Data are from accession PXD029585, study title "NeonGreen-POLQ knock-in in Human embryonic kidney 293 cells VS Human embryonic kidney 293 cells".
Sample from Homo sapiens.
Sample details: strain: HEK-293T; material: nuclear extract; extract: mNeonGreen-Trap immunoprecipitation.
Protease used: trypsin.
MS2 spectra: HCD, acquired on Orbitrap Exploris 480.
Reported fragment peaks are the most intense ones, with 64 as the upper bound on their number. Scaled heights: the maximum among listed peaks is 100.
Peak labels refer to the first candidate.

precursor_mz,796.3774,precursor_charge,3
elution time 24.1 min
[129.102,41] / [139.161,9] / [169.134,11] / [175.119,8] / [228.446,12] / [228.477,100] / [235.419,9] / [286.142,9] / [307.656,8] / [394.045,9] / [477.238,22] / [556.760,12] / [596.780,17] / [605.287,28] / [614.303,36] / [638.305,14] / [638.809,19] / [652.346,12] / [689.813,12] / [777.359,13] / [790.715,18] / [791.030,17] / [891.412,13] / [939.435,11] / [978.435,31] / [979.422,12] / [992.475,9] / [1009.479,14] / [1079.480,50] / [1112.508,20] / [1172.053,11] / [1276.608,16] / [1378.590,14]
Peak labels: 175.119: y1 | 477.238: y4 | 614.303: y5 | 307.656: y5^2+ | 777.359: y6 | 891.412: y7 | 978.435: y8 | 1079.480: y9 | 638.305: y11^2+ | 1378.590: y12 | 689.813: y12^2+ | 652.346: b6 | 1112.508: b11 | 556.760: b11^2+ | 605.287: b12^2+ | 992.475: b10-NH3 | 596.780: b12-NH3^2+ | 790.715: precursor-NH3^3+ | 638.809: y11^2+ 13C
Peptide: LKESGHGNSVCPVTSNYHSSQR
Match confidence: 95%
PTMs: none
Elemental formula: C98H155N33O35S
Precursor error: +0.8 ppm
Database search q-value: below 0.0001
Protein's organism: Homo sapiens
Stretches of unproven order: L1-H6, G7-V10, S19-Q21